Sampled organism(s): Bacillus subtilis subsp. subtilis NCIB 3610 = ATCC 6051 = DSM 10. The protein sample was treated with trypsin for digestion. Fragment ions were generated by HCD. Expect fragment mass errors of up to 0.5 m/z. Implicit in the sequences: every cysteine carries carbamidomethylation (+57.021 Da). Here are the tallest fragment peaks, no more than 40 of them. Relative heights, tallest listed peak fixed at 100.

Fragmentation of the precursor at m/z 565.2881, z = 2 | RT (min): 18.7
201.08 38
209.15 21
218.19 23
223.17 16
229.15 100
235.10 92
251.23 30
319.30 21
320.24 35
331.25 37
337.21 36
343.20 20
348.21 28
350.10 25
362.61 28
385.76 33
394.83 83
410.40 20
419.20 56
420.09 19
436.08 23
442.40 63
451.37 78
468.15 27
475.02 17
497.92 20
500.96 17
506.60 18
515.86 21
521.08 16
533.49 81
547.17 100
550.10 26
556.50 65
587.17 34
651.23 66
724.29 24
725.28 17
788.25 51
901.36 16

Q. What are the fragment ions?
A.
* 218.19 = y2 +AK
* 436.08 = y4 +AM(+15.99)
* 550.10 = y5 +N
* 651.23 = y6 +T
* 788.25 = y7 +H
* 394.83 = y7 2+
* 901.36 = y8 +I
* 451.37 = y8 2+
* 515.86 = y9 2+ +E
* 229.15 = b2 +VE
* 506.60 = y9-H2O 2+
* 201.08 = a2
* 556.50 = p-H2O 2+

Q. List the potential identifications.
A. VEIHTNAM(+15.99)AK
ID confidence: near certain, 99%
Alternative assignments: none

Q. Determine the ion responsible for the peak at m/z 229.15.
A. mz=229.15; ion=b2; description=the first 2 residues (VE), charge 1+

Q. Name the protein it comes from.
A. Dihydrolipoyl dehydrogenase (pdhD, P21880), residues 233 to 242.

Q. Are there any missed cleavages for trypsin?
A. No.

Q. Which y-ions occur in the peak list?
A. y2, y4, y5, y6, y7, y8 and y9.